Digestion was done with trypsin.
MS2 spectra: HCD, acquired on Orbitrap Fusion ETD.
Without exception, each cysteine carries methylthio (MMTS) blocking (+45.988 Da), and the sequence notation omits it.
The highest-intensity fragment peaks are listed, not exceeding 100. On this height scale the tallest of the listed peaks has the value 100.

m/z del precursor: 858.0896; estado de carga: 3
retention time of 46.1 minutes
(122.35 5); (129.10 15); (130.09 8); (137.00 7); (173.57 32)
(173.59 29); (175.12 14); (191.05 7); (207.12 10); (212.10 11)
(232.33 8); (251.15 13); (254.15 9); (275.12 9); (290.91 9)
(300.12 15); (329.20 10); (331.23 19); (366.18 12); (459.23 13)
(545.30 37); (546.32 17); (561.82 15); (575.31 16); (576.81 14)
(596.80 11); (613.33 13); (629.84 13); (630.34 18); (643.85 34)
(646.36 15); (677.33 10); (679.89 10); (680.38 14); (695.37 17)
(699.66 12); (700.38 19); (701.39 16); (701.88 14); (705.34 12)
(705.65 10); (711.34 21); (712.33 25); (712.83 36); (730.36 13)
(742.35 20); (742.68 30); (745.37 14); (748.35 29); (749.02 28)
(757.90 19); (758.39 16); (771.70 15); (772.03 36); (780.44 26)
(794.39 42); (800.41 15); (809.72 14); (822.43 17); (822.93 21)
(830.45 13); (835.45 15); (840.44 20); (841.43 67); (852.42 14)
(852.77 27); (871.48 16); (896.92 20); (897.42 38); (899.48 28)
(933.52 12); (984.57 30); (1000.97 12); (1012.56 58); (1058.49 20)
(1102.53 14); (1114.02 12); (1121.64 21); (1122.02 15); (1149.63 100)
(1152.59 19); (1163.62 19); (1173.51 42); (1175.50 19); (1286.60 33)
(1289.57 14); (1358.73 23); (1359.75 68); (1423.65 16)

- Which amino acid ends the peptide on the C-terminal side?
  K (lysine).

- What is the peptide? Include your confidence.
  TSNRPLMVIHHLDECPHSQALK
P(correct): 99%
Other possibilities: none

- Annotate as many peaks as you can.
  129.10 [y1-H2O]; 130.09 [y1-NH3]; 331.23 [y3]; 366.18 [internal HLD]; 459.23 [b4]; 546.32 [y5]; 575.31 [b10++]; 643.85 [b11++]; 700.38 [b12++]; 712.33 [y12++]; 757.90 [b13++]; 780.44 [y7]; 800.41 [b7]; 822.43 [b14++]; 822.93 [b14++ M+1]; 852.42 [prec-NH3+++]; 896.92 [b15++]; 897.42 [b15++ M+1]; 899.48 [b8]; 984.57 [a9]; 1012.56 [b9]; 1058.49 [y9]; 1121.64 [a10]; 1149.63 [b10]; 1173.51 [y10]; 1286.60 [y11]; 1423.65 [y12]

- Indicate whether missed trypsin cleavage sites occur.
  None were missed.

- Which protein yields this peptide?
  Anterior gradient protein 2 homolog (Agr2, O88312), residues 67 to 88.

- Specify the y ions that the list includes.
  y3, y5, y7, y9, y10, y11 and y12.

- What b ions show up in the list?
  b4, b7, b8, b9, b10, b11, b12, b13, b14 and b15.